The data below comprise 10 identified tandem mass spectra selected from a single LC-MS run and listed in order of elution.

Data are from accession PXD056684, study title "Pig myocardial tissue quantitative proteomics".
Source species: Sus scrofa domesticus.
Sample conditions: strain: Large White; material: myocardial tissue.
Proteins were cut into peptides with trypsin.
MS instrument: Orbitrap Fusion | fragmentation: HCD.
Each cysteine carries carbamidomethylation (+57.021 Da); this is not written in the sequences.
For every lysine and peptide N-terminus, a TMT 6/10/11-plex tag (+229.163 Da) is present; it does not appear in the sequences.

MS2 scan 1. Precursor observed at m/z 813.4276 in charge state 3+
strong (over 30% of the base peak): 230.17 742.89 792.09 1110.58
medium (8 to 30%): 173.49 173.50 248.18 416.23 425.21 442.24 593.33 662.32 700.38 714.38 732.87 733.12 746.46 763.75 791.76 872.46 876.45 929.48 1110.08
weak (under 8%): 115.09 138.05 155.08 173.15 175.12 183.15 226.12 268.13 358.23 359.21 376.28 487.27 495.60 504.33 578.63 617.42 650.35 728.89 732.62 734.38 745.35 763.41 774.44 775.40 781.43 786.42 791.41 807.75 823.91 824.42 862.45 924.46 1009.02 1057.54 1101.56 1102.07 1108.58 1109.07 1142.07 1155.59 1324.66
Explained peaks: 792.09 -> p-CH4SO+++ | 230.17 -> whole tag | 746.46 -> y4 | 376.28 -> y1 | 358.23 -> b1 | 617.42 -> y3 | 504.33 -> y2 | 487.27 -> b2 | 745.35 -> b4 | 807.75 -> p-NH3+++
Top hit: QEEEM[+15.9949]QAKEDELQK
Reliability: 0.90
Alternative assignments: none
Theoretical neutral mass: 2437.2615 Da; Precursor mass error: -0.2 ppm; Order not fixed by the main ion series: M5-D10

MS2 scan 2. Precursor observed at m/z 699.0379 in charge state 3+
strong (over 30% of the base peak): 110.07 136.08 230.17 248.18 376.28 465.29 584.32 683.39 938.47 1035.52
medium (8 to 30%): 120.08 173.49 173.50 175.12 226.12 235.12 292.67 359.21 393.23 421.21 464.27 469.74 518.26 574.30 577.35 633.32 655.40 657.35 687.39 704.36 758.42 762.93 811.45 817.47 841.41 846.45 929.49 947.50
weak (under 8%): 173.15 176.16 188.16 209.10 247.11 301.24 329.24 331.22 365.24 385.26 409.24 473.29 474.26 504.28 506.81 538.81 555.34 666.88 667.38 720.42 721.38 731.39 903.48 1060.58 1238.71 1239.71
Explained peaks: 230.17 -> whole tag | 683.39 -> b4 | 1035.52 -> y9 | 584.32 -> b3 | 136.08 -> imm(Y) | 938.47 -> y8 | 110.07 -> imm(H) | 421.21 -> y7++ | 704.36 -> y6 | 359.21 -> b1 | 929.49 -> b6-H2O | 947.50 -> b6 | 175.12 -> y1 | 518.26 -> y9++ | 841.41 -> y7 | 846.45 -> b5 | 469.74 -> y8++ | 655.40 -> a4 | 235.12 -> int. PH | 226.12 -> int. PQ | 633.32 -> y5 | 331.22 -> a1 | 504.28 -> y4 | 209.10 -> int. HA | 1060.58 -> b7
Top hit: EPQVYTLPPHAEELSR
Reliability: 0.99
Alternative assignments: none
Theoretical neutral mass: 2094.0949 Da; Precursor mass error: -1.4 ppm; Order not fixed by the main ion series: P2-Q3, E13-S15

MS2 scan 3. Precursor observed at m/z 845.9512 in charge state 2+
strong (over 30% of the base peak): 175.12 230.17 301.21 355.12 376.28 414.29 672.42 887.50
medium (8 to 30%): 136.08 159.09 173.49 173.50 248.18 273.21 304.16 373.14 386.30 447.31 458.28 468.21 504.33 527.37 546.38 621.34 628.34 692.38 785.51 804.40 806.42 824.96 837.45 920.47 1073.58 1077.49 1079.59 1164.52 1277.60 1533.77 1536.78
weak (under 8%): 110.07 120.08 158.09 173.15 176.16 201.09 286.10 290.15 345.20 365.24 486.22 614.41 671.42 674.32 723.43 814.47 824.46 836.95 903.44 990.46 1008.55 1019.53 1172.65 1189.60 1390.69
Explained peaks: 230.17 -> whole tag | 175.12 -> y1 | 301.21 -> b1 | 414.29 -> b2 | 887.50 -> b7 | 273.21 -> a1 | 527.37 -> b3 | 1164.52 -> y10 | 159.09 -> imm(W) | 1277.60 -> y11 | 1073.58 -> b8 | 804.40 -> y6 | 304.16 -> y2 | 386.30 -> a2 | 1077.49 -> y9 | 837.45 -> p-H2O++ M+1 | 1390.69 -> y12 | 836.95 -> p-H2O++ | 158.09 -> y1-NH3 | 990.46 -> y8 | 614.41 -> b4 | 1172.65 -> b9
Top hit: ALLSSGEWVQSER
Reliability: 0.99
Alternative assignments: none
Theoretical neutral mass: 1689.8889 Da; Precursor mass error: -0.6 ppm; Order not fixed by the main ion series: G6-E7, Q10-S11

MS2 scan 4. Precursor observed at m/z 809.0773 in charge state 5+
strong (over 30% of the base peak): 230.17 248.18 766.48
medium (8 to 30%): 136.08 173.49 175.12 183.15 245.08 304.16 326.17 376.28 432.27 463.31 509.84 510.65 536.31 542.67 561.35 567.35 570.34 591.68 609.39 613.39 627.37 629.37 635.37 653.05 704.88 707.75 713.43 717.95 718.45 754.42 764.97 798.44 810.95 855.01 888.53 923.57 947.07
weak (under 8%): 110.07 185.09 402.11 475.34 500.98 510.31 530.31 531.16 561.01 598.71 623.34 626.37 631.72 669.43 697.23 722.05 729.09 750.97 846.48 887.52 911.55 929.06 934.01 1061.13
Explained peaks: 766.48 -> y12++ | 230.17 -> whole tag | 718.45 -> y11++ M+1 | 717.95 -> y11++ | 591.68 -> b10+++ | 923.57 -> y8 | 326.17 -> int. LDP | 764.97 -> b8++ | 629.37 -> b11+++ | 653.05 -> b12+++ | 175.12 -> y1 | 542.67 -> b9+++ | 713.43 -> y6 | 609.39 -> int. PPGK | 510.65 -> b8+++ M+1 | 669.43 -> y10++ | 929.06 -> y15++ | 729.09 -> b14+++ | 510.31 -> b8+++
Top hit: SKPSKPSEPM[+15.9949]LALDPIDPPGKPIPLNITR
Reliability: 0.90
Alternative assignments: none
Theoretical neutral mass: 4040.3519 Da; Precursor mass error: -0.4 ppm; Order not fixed by the main ion series: S1-E8, L13-D14, P15-D17, G20-K21, P22-I23, P24-T28

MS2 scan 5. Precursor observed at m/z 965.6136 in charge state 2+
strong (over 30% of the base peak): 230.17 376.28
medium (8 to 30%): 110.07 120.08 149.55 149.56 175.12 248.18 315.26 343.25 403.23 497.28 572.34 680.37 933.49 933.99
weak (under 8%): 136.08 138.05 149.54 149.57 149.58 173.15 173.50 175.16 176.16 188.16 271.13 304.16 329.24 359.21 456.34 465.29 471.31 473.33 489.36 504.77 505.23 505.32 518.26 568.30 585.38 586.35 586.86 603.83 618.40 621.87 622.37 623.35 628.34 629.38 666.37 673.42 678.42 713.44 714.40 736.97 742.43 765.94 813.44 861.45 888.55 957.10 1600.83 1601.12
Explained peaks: 230.17 -> whole tag | 376.28 -> y1 | 343.25 -> b1 | 315.26 -> a1 | 505.32 -> y2 | 713.44 -> b4 | 585.38 -> b3 | 618.40 -> y3 | 957.10 -> p-NH3++ | 456.34 -> b2 | 673.42 -> y7++
Top hit: LLEQIKELEK
Reliability: 0.99
Alternative assignments: none
Theoretical neutral mass: 1929.2119 Da; Precursor mass error: +0.4 ppm; Order not fixed by the main ion series: I5-E7

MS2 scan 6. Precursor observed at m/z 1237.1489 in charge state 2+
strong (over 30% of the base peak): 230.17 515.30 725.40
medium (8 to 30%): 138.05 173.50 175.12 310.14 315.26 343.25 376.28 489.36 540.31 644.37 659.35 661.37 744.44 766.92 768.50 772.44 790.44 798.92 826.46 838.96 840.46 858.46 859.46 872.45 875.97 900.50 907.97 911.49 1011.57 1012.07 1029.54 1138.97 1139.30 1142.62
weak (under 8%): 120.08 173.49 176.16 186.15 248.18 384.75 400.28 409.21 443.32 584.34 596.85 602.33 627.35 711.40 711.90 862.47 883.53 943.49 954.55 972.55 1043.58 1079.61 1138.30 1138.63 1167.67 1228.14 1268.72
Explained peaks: 230.17 -> whole tag | 515.30 -> b3 | 644.37 -> y6 | 175.12 -> y1 | 772.44 -> b6 | 343.25 -> b1 | 315.26 -> a1 | 659.35 -> b5 | 907.97 -> y16++ | 744.44 -> a6 | 900.50 -> b7 | 859.46 -> y8 | 1029.54 -> b8 | 1142.62 -> b9 | 627.35 -> y6-NH3 | 400.28 -> b2 | 602.33 -> b4 | 1228.14 -> p-H2O++ | 972.55 -> y9 | 1043.58 -> y10
Top hit: LGDSGIQELCQALSQPGTTLR
Reliability: 0.99
Alternative assignments: none
Theoretical neutral mass: 2472.2845 Da; Precursor mass error: -0.5 ppm; Order not fixed by the main ion series: C10-Q11, S14-Q15, P16-L20

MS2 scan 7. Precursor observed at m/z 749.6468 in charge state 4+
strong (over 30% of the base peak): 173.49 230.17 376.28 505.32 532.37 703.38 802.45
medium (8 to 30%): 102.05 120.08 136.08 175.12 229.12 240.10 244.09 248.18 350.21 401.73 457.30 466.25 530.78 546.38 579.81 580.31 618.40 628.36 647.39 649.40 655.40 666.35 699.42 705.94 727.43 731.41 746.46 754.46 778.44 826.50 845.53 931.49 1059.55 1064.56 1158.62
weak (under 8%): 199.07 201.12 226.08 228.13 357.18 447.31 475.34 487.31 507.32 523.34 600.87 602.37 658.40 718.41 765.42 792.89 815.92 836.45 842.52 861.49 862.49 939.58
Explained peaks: 376.28 -> y1 | 505.32 -> y2 | 230.17 -> whole tag | 457.30 -> b2 | 136.08 -> imm(Y) | 618.40 -> y3 | 754.46 -> b5 | 102.05 -> imm(E) | 655.40 -> b4 | 487.31 -> y2-H2O | 357.18 -> int. ENL | 861.49 -> y5
Top hit: NIPTVNENLENYYLEVNELEK
Reliability: 0.90
Alternative assignments: none
Theoretical neutral mass: 2994.5592 Da; Precursor mass error: -0.4 ppm; Order not fixed by the main ion series: N1-I2, P3-T4, N6-V16, N17-E18

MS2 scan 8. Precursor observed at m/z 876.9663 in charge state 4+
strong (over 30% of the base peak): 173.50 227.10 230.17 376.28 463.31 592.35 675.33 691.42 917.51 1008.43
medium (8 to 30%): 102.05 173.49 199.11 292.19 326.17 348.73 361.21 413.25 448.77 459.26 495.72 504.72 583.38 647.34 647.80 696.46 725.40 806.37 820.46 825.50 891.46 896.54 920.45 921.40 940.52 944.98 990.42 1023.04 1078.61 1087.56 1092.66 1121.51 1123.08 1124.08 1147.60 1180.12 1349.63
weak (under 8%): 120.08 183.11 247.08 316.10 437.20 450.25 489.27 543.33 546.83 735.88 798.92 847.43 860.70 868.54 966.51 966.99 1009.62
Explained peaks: 917.51 -> y6 | 230.17 -> whole tag | 592.35 -> y3 | 691.42 -> y4 | 463.31 -> y2 | 227.10 -> int. EP | 675.33 -> b4 | 376.28 -> y1 | 1008.43 -> b7 | 896.54 -> int. PQKLEA | 990.42 -> b7-H2O | 921.40 -> b6 | 199.11 -> int. EP-CO | 825.50 -> int. PQKLE | 459.26 -> y6++ | 583.38 -> int. PQK | 1349.63 -> b10 | 1087.56 -> b15++ | 326.17 -> int. LDP | 820.46 -> y5 | 1121.51 -> b8 | 806.37 -> b5 | 1123.08 -> b16++ | 361.21 -> b1 | 696.46 -> int. PQKL | 1147.60 -> y8 | 1078.61 -> y15++ | 1023.04 -> b14++ | 102.05 -> imm(E) | 647.34 -> a4 | 966.51 -> b13++ | 247.08 -> int. MD | 450.25 -> y6-H2O++ | 489.27 -> b2
Top hit: MQGEMDSLLDPQKLEAITEPEVESK
Reliability: 0.99
Alternative assignments: none
Theoretical neutral mass: 3503.8348 Da; Precursor mass error: +0.4 ppm; Order not fixed by the main ion series: G3-E4, L9-D10, P11-K13, T18-E19

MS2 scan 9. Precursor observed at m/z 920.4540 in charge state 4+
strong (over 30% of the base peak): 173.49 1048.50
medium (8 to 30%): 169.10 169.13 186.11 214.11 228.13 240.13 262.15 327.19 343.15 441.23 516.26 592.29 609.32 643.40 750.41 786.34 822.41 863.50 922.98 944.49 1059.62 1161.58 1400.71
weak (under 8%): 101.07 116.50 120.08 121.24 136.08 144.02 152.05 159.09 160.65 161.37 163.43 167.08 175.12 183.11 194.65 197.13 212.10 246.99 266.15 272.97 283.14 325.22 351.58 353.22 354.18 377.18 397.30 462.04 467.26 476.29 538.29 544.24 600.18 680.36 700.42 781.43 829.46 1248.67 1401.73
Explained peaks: 1059.62 -> y9 | 922.98 -> y17++ | 750.41 -> y6 | 863.50 -> y7 | 944.49 -> b7 | 643.40 -> b4 | 175.12 -> y1 | 829.46 -> b6 | 159.09 -> imm(W) | 136.08 -> imm(Y) | 700.42 -> b5 | 101.07 -> imm(Q)
Top hit: ISNVGEDSCTVQWEPPAYDGGQPVLGYILER
Reliability: 0.90
Alternative assignments: none
Theoretical neutral mass: 3677.7875 Da; Precursor mass error: -0.2 ppm; Order not fixed by the main ion series: I1-V4, S8-E14, P15-Q22, P23-V24, G26-E30

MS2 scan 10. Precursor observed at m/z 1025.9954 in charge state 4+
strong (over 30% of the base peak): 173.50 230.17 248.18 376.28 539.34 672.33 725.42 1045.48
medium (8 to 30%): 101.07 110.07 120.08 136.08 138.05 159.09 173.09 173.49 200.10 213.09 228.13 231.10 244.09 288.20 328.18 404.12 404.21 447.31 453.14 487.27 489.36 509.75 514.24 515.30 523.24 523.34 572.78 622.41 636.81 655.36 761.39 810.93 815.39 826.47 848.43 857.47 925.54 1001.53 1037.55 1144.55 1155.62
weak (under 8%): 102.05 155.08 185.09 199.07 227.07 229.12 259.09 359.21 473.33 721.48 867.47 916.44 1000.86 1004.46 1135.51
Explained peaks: 376.28 -> y1 | 230.17 -> whole tag | 539.34 -> y2 | 1045.48 -> b7 | 725.42 -> y3 | 826.47 -> y4 | 815.39 -> b5 | 487.27 -> b2 | 655.36 -> b4 | 1144.55 -> b8 | 136.08 -> imm(Y) | 925.54 -> y5 | 200.10 -> int. AGA | 1037.55 -> y6-NH3 | 1155.62 -> y7 | 101.07 -> imm(Q) | 404.12 -> int. NCE | 159.09 -> imm(W) | 359.21 -> b1 | 916.44 -> b6 | 102.05 -> imm(E)
Top hit: EQPACTEVQAMAGASATLNCEVAQAQTEVTWYK
Reliability: 0.90
Alternative assignments: none
Theoretical neutral mass: 4099.9695 Da; Precursor mass error: -4.1 ppm; Protein: Obscurin (OBSCN, A0A8W4FKS7); Protein positions: 1742-1774; Species: Sus scrofa; Order not fixed by the main ion series: P3-A4, Q9-Q26, T27-E28